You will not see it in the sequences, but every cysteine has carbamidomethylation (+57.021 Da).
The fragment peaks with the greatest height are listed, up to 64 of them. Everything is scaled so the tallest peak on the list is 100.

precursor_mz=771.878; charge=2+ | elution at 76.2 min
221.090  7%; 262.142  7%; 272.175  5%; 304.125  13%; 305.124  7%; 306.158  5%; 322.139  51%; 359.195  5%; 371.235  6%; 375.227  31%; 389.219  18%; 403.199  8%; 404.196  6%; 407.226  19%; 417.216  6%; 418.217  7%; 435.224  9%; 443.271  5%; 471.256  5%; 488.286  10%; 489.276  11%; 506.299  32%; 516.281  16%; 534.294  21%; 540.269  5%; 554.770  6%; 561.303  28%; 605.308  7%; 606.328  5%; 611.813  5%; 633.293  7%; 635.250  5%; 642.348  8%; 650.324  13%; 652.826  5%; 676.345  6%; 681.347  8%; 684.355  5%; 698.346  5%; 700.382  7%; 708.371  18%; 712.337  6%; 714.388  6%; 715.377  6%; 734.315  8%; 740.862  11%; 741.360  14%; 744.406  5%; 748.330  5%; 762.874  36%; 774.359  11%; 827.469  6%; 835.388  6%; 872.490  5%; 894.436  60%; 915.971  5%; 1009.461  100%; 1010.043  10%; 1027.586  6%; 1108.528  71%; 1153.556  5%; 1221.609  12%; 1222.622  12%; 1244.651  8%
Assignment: YGTLVDGEFWLDK
Confidence in the match: near certain
Mods: none
Elemental formula: C73H103N15O22
Explained intensity: 66%
Backbone bonds with an ion: 9 of 12
Residues whose order the peaks leave open: Y1-G2, G7-E8, D12-K13
Peak annotations: b2 = 221.090; y2 = 262.142; b3-18 = 304.125; b3 = 322.139; y3 = 375.227; a4 = 407.226; b4-18 = 417.216; b4 = 435.224; a5 = 506.299; b5-18 = 516.281; b5 = 534.294; y9^2 = 554.770; y4 = 561.303; y11-18^2 = 652.826; y12-18^2 = 681.347; y5 = 708.371; precursor-18^2 = 762.874; b8 = 835.388; y7 = 894.436; y8 = 1009.461; y9 = 1108.528; y10 = 1221.609; y10 13C = 1222.622

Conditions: Source organism: Adineta vaga. The sample: material: whole animal soluble protein extract. Digestion enzyme: trypsin. Instrument for these spectra: timsTOF Pro.